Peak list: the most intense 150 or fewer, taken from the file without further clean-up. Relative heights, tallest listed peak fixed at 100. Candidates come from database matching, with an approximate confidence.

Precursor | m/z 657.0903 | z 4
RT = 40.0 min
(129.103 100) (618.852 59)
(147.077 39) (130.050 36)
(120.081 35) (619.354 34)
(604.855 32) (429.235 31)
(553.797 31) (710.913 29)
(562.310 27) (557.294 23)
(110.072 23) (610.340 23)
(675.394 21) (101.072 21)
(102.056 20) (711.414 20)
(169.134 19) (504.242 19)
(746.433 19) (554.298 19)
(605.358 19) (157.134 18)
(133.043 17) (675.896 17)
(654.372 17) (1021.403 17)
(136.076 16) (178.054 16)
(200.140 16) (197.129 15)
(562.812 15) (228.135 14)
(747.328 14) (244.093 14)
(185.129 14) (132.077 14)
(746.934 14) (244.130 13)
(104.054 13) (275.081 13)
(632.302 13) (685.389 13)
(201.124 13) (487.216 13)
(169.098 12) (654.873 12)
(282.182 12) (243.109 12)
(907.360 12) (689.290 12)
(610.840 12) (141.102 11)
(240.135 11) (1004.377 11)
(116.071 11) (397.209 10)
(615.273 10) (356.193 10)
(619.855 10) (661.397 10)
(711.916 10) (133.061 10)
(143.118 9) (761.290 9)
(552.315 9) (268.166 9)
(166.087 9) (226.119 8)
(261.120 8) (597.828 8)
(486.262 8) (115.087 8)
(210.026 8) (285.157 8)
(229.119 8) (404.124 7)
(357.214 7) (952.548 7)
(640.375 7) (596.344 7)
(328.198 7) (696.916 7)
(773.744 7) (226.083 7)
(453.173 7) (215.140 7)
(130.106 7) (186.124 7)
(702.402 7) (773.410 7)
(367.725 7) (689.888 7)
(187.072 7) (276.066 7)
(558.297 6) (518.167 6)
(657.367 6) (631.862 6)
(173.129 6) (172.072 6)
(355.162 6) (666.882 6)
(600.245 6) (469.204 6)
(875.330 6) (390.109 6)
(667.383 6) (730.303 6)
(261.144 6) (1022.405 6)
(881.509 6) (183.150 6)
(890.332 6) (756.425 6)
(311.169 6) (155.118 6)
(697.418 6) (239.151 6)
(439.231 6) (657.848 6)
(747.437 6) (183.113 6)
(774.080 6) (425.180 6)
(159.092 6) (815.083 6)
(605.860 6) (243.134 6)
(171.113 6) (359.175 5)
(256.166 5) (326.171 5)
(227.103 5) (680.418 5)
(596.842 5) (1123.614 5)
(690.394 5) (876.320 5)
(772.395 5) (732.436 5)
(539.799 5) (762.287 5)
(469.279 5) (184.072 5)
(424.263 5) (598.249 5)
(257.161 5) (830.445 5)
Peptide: KDLEAKPVAGNILAAINC(+57.02)DQKDNQ (prob. 99%)
Modified residues: carbamidomethylation on C18
Formula: C110H185N33O39S
Intensity explained: 48%
Measured neutral mass: 2624.332 Da
Stretches of unproven order: K1-D2, P7-V8, G10-N11, K21-D22
Peak assignments:
ion	m/z
y1	147.077
y2	261.120
y4	504.242
y5	632.302
y6	747.328
y7	907.360
y8	1021.403
b2	244.130
b3	357.214
b4	486.262
b5	557.294
b6	685.389
b8	881.509
b9	952.548
b11	1123.614
b11(2+)	562.310
b12(2+)	618.852
b13(2+)	675.394
b14(2+)	710.913
b15(2+)	746.433
y1-NH3	130.050
y2-H2O	243.109
y2-NH3	244.093
y4-NH3	487.216
y5-NH3	615.273
y6-NH3	730.303
y7-NH3	890.332
y8-NH3	1004.377
b2-H2O	226.119
b2-NH3	227.103
b11-NH3(2+)	553.797
b12-NH3(2+)	610.340
b13-NH3(2+)	666.882
b14-NH3(2+)	702.402
VAG internal	228.135
LAA internal	256.166
PVA internal	268.166
GNI internal	285.157
AGNI internal	356.193
NC(+57.02)D internal	390.109
C(+57.02)DQ internal	404.124
PVAGN internal	439.231
NC(+57.02)DQ internal	518.167
PVAGNI internal	552.315
immonium Q	101.072
immonium E	102.056
immonium C(cam)	133.043
b11-NH3(2+)+i	554.298
b5+i	558.297
b11(2+)+i	562.812
b12-NH3(2+)+i	610.840
b12(2+)+i	619.354
b12(2+)+2i	619.855
b13-NH3(2+)+i	667.383
b13(2+)+i	675.896
b14(2+)+i	711.414
b14(2+)+2i	711.916
b15(2+)+i	746.934
b15(2+)+2i	747.437
y8+i	1022.405

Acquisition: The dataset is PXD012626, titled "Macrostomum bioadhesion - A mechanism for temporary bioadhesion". organism=Macrostomum lignano. Recorded for this sample: strain: DV1; material: tail tissue; extract: deglycosylated. Digest: Lys-N. Fragmentation was carried out by HCD, with Q Exactive as the instrument.